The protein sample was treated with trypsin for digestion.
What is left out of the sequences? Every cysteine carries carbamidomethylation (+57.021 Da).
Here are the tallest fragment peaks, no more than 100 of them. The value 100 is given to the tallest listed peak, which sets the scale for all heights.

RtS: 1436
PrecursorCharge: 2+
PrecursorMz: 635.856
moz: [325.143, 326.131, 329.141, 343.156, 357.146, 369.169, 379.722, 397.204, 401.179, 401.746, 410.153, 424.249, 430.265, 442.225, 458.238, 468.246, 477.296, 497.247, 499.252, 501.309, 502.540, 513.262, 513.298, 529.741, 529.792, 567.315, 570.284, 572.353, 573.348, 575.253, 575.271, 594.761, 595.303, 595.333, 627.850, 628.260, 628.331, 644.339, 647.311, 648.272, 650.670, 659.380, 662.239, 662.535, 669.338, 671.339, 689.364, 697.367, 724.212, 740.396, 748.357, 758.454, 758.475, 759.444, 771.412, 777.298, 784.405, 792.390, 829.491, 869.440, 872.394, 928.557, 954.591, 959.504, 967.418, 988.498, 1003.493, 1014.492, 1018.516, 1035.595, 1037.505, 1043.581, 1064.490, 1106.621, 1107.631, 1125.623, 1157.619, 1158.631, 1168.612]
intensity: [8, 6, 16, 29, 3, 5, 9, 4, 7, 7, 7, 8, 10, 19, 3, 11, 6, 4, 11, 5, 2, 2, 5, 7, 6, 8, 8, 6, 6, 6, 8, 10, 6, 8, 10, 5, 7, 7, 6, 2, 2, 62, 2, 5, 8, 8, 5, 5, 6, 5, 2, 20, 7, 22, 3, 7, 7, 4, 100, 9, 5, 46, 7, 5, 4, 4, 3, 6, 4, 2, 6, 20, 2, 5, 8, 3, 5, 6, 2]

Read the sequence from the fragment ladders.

The 2+ precursor at m/z 635.856 corresponds to a neutral mass of 1269.697 Da.

Starting from water plus a proton (19.018), the y series reads from the C-terminus:
y ion 501.309: +482.291 = residues left unassigned
y ion 572.353: +71.044 = A
y ion 659.380: +87.027 = S
y ion 758.454: +99.074 = V
y ion 829.491: +71.037 = A
y ion 928.557: +99.066 = V
y ion 1043.581: +115.024 = D
y ion 1157.619: +114.038 = N
Delta mass, final y ion to intact peptide (MH+): 113.09 = L/I

The b series goes from the N-terminus, and its starting value is a proton (1.007):
b ion 343.156: +342.149 = residues left unassigned
b ion 442.225: +99.069 = V
b ion 513.262: +71.037 = A

The steps fix LNDVAVSA[482.291 Da], where a mass stands for residues that they leave open. L stands for leucine or isoleucine, which have the same mass.

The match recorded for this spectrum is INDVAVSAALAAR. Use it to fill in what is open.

ALAAR accounts for the 482.291 gap (calc. 482.297).
Total: 1269.704 Da calculated, 1269.697 Da from the precursor.

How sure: very high
Peaks accounted for:
325.14,b3-H2O
326.13,b3-NH3
329.14,NDV internal
343.16,b3
379.72,y8++
442.23,b4
501.31,y5
513.26,b5
513.30,y11-H2O++
572.35,y6
595.30,b6-NH3
659.38,y7
758.45,y8
829.49,y9
928.56,y10
1043.58,y11
1157.62,y12
1158.63,y12 13C